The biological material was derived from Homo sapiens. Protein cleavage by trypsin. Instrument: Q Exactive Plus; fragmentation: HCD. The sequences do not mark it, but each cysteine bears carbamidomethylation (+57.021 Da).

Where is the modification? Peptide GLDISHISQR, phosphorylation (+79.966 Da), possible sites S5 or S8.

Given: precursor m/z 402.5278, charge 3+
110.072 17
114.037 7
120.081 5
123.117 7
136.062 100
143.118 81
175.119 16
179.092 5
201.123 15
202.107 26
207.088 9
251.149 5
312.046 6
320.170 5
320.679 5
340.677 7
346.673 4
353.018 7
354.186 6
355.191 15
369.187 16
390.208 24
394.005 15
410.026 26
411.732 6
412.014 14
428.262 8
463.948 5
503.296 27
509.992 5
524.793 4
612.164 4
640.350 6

The assignment to S5 agrees with y3 at 390.208, y4 at 503.296 and y5 at 640.350, while the assignment to S8 does not. site: S5 | peptide: GLDIS(+79.97)HISQR.

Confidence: secure
Interpreted peaks:
ion	m/z
imm. H	110.072
a2	143.118
y1	175.119
y5²⁺	320.679
y6-H3PO4²⁺	355.191
y3	390.208
y7-H3PO4²⁺	411.732
y4	503.296
y5	640.350